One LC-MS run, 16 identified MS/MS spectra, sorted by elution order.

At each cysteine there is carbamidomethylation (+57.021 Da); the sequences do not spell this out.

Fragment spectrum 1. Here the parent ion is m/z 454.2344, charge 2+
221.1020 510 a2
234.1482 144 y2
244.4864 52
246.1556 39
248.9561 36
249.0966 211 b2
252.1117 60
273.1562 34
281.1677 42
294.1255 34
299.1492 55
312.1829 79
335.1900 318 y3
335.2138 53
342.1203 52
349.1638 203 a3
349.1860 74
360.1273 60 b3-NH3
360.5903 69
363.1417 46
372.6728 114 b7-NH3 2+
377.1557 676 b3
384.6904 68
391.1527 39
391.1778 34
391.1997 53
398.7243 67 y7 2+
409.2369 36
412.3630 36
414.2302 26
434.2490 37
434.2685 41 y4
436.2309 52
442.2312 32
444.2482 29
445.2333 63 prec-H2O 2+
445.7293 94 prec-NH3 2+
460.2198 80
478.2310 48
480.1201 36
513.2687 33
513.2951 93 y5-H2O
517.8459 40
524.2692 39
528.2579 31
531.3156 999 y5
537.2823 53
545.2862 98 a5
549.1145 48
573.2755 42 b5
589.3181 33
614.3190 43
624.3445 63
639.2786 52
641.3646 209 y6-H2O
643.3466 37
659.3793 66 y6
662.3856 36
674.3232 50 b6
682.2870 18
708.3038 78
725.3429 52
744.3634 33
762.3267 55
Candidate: [Gln->pyro-Glu]-QHQPVTSK
Reliability: 99%
Mods: cyclisation to pyroglutamate on the N-terminus
Elemental formula: C39H62N12O13
Mass error: -1.9 ppm
Bonds covered: 6 of 7

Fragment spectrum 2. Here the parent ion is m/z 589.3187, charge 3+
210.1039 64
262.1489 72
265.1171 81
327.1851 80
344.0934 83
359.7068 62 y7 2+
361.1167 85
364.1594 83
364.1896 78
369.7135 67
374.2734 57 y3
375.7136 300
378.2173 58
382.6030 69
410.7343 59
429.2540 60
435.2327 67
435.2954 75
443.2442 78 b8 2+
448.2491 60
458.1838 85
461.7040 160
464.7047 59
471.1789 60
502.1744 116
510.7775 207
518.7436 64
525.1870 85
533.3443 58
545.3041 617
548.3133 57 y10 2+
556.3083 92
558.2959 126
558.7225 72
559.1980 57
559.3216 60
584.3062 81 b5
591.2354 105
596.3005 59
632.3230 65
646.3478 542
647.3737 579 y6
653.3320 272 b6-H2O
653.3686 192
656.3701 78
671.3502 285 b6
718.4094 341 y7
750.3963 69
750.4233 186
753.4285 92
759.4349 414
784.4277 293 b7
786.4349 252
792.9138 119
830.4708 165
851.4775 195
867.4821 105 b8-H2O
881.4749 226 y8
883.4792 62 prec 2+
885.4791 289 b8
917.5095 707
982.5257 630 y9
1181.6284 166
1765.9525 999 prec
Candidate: QRVEASITYADGTVKK
Reliability: 90%
Mods: none
Elemental formula: C76H128N22O26
Mass error: -1.6 ppm
Bonds covered: 7 of 15

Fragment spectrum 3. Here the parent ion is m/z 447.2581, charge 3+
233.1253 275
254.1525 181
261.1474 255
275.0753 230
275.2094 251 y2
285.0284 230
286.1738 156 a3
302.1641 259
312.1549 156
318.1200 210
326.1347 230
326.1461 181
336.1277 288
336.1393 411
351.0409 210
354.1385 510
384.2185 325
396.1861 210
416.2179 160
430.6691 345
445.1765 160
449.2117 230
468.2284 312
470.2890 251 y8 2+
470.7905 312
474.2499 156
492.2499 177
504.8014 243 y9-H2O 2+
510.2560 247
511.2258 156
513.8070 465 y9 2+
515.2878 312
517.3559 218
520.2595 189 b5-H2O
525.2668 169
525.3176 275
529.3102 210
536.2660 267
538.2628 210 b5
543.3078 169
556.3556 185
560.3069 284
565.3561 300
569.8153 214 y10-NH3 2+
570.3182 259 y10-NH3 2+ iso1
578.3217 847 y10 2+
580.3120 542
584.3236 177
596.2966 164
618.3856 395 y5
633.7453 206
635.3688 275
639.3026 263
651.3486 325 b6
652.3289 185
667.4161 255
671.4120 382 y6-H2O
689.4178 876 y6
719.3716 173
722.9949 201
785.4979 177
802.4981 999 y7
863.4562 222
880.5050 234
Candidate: AIESHLATLEKK
Reliability: 99%
Mods: none
Elemental formula: C59H102N16O19
Mass error: +1.3 ppm
Bonds covered: 7 of 11

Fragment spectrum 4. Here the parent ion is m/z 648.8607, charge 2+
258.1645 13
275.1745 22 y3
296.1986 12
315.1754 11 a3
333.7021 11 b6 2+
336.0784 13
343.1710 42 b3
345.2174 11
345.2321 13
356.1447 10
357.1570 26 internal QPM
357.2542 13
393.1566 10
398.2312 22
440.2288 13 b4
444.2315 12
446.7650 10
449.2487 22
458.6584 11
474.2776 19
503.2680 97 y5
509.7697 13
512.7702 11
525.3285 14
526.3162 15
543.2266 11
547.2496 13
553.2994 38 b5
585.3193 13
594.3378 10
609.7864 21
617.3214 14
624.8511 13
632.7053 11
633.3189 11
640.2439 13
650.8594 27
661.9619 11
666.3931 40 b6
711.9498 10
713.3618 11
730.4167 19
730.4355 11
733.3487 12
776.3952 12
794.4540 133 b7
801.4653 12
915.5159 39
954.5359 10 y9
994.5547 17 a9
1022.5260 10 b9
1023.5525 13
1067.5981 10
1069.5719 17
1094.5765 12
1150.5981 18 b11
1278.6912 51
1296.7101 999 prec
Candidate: RGEPILQPMAGK
Reliability: 99%
Mods: none
Elemental formula: C56H97N17O16S
Mass error: +3.7 ppm
Bonds covered: 7 of 11

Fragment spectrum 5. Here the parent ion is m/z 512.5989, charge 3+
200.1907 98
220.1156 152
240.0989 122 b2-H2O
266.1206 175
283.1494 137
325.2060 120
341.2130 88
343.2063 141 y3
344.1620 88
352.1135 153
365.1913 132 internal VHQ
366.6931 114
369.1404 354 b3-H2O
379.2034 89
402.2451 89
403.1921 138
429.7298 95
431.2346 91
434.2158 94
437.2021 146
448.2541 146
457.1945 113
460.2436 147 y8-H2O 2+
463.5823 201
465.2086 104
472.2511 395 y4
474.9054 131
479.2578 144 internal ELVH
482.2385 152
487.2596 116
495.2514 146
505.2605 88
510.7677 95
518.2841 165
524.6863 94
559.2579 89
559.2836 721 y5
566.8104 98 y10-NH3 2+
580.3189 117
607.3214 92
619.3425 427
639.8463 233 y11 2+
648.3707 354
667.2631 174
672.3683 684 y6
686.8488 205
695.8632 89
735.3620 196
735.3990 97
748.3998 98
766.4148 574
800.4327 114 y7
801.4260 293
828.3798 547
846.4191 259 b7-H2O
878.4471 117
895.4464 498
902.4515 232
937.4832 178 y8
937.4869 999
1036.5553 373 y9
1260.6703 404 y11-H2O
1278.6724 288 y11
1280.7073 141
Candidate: EQELVHQLSEAPR
Reliability: 99%
Mods: none
Elemental formula: C65H106N20O23
Mass error: +0.6 ppm
Bonds covered: 8 of 12

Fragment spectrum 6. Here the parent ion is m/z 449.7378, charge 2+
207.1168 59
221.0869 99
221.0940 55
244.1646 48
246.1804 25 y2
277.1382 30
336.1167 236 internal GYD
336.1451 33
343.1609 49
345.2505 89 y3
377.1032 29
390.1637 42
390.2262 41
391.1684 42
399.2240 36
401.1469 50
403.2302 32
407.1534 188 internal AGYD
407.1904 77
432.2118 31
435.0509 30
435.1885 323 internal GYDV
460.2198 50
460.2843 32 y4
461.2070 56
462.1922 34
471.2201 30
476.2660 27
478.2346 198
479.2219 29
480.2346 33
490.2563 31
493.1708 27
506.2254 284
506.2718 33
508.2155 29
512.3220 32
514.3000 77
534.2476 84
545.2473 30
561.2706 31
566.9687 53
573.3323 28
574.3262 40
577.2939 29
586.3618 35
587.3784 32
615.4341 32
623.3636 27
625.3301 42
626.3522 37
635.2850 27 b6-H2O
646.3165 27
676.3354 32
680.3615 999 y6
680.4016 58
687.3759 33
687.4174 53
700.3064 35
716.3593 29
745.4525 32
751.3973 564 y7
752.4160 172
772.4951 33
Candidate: FAGYDVVK
Reliability: 99%
Mods: none
Elemental formula: C43H63N9O12
Mass error: +1.6 ppm
Bonds covered: 5 of 7

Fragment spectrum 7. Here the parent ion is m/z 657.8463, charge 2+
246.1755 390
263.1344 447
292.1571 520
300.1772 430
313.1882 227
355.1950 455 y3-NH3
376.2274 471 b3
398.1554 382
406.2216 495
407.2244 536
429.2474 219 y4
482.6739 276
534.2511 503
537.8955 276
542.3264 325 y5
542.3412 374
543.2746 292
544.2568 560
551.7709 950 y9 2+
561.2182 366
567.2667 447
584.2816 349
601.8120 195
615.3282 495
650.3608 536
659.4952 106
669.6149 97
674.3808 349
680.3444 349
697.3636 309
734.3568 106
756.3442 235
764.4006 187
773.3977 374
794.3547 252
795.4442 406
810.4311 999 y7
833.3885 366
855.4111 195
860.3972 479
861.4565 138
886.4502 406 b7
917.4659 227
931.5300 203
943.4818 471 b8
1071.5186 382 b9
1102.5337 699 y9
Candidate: LVYEHMLGQPK
Reliability: 99%
Mods: none
Elemental formula: C60H95N15O16S
Mass error: -1.6 ppm
Bonds covered: 7 of 10

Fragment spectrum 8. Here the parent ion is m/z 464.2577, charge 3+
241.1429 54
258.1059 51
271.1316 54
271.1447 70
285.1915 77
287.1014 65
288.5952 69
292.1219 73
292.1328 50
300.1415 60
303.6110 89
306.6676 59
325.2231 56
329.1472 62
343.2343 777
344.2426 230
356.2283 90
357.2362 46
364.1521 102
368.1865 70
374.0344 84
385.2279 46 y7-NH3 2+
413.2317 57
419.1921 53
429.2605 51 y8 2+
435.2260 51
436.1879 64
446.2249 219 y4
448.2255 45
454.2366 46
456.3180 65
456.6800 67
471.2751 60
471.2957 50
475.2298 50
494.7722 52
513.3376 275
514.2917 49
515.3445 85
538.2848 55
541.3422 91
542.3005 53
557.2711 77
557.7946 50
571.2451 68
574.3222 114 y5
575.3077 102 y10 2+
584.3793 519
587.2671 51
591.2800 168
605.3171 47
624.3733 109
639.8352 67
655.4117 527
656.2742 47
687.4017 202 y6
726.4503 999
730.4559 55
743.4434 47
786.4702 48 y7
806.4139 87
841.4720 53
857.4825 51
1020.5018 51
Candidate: LGAYEAVLKPDSK
Reliability: 90%
Mods: none
Elemental formula: C63H103N15O20
Mass error: +0.6 ppm
Bonds covered: 6 of 12
Another precursor seems to contribute: SIAAAGIPVK, 2+, precursor 463.79. Ions: 343.2343 = y3 | 456.3180 = y4 | 513.3376 = y5 | 584.3793 = y6 | 655.4117 = y7 | 726.4503 = y8

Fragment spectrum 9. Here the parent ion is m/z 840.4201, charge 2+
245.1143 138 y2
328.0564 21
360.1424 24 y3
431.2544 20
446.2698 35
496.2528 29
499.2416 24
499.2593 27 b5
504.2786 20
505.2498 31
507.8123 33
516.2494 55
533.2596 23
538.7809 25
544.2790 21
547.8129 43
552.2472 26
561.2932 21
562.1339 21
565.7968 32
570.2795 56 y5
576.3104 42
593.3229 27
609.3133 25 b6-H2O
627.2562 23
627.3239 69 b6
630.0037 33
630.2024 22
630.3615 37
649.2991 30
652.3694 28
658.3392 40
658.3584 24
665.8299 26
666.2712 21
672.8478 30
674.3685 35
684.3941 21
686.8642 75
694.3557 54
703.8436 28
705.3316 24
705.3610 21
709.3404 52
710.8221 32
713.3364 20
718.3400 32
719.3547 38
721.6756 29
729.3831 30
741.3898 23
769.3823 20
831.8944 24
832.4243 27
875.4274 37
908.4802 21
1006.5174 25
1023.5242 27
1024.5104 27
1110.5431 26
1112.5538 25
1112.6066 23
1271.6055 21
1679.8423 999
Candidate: IGRDGQPVGTEPLDPE
Reliability: 90%
Mods: none
Elemental formula: C71H114N20O27
Mass error: +5.6 ppm
Bonds covered: 5 of 15

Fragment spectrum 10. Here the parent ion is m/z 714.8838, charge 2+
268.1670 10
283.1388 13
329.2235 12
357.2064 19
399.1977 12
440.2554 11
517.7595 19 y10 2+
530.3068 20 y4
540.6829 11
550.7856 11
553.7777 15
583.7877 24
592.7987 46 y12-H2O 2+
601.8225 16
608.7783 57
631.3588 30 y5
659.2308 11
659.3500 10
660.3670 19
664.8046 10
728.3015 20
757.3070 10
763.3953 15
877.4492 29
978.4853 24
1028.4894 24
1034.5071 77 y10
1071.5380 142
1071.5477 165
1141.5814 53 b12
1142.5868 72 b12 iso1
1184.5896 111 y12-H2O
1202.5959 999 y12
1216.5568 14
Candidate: LIPAGTGGMTNQIR
Reliability: 90%
Mods: none
Elemental formula: C60H105N19O19S
Mass error: -1.7 ppm
Bonds covered: 5 of 13

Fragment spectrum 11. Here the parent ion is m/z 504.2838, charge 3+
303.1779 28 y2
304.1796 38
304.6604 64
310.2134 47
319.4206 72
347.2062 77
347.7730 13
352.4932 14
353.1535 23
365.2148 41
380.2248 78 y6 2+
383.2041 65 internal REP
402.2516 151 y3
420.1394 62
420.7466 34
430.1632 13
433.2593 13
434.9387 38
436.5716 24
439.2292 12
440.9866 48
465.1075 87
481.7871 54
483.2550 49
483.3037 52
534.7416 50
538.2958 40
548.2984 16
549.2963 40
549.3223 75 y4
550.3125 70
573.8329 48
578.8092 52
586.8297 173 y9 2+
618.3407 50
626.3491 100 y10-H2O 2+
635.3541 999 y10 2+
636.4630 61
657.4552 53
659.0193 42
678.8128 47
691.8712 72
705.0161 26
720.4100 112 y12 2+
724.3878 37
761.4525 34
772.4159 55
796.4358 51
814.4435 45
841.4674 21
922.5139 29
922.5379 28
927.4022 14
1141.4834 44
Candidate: AGLPQREPLFVQR
Reliability: 90%
Mods: none
Elemental formula: C68H111N21O18
Mass error: -7.9 ppm
Bonds covered: 7 of 12

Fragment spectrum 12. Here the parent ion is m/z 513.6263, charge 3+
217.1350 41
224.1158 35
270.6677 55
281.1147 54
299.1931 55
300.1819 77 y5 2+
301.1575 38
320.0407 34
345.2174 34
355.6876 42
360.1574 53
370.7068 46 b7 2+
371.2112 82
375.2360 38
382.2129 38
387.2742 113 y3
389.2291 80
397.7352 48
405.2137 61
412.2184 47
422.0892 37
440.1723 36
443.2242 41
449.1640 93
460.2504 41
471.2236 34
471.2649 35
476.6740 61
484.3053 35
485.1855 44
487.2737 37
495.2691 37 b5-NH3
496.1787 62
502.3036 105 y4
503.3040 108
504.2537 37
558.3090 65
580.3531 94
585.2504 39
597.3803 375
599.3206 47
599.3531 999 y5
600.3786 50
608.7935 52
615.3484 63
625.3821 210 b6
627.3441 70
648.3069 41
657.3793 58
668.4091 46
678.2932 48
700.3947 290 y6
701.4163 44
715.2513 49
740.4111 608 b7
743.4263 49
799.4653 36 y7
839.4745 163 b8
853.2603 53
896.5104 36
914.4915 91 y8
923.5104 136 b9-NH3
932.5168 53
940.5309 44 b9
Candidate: LRGQGIDVTPDVLR
Reliability: 90%
Mods: none
Elemental formula: C66H115N21O21
Mass error: -0.4 ppm
Bonds covered: 6 of 13

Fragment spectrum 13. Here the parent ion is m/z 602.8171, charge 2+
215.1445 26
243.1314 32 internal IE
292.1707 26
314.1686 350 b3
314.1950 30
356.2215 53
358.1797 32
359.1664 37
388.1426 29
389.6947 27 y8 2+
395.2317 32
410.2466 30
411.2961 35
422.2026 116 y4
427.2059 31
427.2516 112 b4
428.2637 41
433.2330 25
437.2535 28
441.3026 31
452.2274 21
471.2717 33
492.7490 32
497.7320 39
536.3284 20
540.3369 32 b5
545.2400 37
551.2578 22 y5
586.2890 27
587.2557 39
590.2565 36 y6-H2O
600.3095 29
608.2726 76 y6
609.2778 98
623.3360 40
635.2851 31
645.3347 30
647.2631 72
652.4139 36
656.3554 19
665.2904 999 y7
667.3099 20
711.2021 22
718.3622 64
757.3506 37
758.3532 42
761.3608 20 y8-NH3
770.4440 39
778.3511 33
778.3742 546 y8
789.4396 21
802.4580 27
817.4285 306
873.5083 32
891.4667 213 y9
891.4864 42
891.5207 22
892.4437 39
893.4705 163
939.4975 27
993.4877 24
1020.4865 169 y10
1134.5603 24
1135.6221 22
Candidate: AIELLGGEMGSK
Reliability: 99%
Mods: none
Elemental formula: C51H89N13O18S
Mass error: +2.3 ppm
Bonds covered: 7 of 11

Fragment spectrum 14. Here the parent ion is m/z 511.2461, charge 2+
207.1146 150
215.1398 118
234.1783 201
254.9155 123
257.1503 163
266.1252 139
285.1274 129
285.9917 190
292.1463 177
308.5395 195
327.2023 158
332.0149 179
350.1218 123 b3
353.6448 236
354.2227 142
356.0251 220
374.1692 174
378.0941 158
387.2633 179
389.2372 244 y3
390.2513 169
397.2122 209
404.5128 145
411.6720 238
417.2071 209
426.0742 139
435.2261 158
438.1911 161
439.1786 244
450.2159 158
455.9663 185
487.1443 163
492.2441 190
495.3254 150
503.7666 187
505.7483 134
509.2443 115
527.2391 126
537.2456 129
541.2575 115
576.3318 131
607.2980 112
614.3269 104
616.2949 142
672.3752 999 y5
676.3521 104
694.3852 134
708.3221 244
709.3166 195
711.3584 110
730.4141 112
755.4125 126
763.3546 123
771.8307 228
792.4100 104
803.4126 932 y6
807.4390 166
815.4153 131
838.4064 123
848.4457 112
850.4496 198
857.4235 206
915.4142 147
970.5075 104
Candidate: AM[Oxidation]MPWIEK
Reliability: 85%
Mods: oxidation on M2
Elemental formula: C46H72N10O12S2
Mass error: +0.4 ppm
Bonds covered: 3 of 7

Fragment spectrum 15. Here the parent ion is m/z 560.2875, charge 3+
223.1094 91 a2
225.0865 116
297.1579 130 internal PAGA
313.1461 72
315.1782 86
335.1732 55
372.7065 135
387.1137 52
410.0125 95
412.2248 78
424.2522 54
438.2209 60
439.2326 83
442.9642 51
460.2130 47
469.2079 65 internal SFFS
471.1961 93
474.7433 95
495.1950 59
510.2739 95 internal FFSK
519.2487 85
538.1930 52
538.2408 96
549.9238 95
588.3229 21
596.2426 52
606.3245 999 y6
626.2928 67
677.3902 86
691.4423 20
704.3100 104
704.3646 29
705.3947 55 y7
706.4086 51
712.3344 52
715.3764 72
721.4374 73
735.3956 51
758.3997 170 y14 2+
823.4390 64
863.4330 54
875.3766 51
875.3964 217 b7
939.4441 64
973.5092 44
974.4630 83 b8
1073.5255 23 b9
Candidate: YSFFSKDVVPAGAYK
Reliability: 90%
Mods: none
Elemental formula: C81H115N17O22
Mass error: +0.2 ppm
Bonds covered: 4 of 14

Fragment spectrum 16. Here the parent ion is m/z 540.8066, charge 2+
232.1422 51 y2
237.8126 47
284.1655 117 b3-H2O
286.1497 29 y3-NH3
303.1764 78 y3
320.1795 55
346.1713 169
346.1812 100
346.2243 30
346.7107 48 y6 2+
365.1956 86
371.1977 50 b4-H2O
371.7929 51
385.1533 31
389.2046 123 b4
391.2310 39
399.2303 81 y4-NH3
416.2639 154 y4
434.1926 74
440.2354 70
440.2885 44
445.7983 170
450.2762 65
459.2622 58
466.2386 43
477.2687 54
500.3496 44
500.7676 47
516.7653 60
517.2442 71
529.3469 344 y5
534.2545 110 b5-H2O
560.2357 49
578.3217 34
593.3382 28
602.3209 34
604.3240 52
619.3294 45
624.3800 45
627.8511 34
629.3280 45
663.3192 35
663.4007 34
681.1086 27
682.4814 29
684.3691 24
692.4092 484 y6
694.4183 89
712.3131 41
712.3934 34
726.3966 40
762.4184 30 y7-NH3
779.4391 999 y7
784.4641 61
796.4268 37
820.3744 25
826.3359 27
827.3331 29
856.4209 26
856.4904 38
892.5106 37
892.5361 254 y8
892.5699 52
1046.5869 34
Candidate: STLSYILAGR
Reliability: 99%
Mods: none
Elemental formula: C48H81N13O15
Mass error: +1.1 ppm
Bonds covered: 7 of 9

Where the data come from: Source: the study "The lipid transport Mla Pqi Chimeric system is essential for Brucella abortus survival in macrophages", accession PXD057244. The material is from Brucella abortus. Cells lysed with DDM buffer and sonicated; avidin blocking; MpcA-StrepTag affinity purification on MagStrep XT beads; FASP tryptic digestion; LC-MS/MS on a timsTOF Pro. Protease used: trypsin. The instrument in this experiment was timsTOF Pro.